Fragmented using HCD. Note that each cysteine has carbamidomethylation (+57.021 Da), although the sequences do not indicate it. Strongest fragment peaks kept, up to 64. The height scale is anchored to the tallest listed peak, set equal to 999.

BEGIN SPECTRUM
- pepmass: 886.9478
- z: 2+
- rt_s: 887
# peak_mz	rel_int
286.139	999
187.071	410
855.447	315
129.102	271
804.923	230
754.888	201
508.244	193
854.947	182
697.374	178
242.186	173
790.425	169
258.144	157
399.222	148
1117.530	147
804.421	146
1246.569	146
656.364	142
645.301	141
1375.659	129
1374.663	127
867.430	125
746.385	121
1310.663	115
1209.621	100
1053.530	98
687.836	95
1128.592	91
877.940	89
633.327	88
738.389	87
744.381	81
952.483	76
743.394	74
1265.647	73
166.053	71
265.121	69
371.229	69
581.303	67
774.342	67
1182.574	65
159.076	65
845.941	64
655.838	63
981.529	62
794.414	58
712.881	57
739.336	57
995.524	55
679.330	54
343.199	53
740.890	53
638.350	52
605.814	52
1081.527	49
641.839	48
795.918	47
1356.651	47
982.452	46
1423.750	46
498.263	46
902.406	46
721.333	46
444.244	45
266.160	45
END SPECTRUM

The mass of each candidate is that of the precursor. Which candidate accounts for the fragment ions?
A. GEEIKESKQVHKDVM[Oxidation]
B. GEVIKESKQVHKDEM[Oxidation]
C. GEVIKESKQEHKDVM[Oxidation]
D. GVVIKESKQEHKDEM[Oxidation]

GEVIKESKQEHKDVM[Oxidation], option C. Match counts for b and y ions: 12 for A, 14 for B, 22 for C and 2 for D.

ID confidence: confident, 99%
Identified fragments: {"y1": 166.053, "y2": 265.121, "y4": 508.244, "y5": 645.301, "y6": 774.342, "y7": 902.406, "y9": 1117.530, "y10": 1246.569, "y11": 1374.663, "y11^2": 687.836, "y12^2": 744.381, "b2": 187.071, "b3": 286.139, "b4": 399.222, "b6": 656.364, "b7": 743.394, "b10": 1128.592, "b11": 1265.647, "b11^2": 633.327, "b12^2": 697.374, "b13^2": 754.888, "b14^2": 804.421, "y4-CH4SO": 444.244, "y5-CH4SO": 581.303, "y9-CH4SO": 1053.530, "y10-CH4SO": 1182.574, "y11-CH4SO": 1310.663, "y11-H2O": 1356.651, "y11-CH4SO^2": 655.838, "y11-NH3^2": 679.330, "y12-CH4SO": 1423.750, "b6-H2O": 638.350, "b9-H2O": 981.529, "a2": 159.076, "a3": 258.144, "a4": 371.229, "p-CH4SO^2": 854.947, "p-H2O^2": 877.940, "int IK": 242.186, "int HK": 266.160, "int KDV": 343.199, "b14^2 13C": 804.923, "p-CH4SO^2 13C": 855.447, "y11 13C": 1375.659}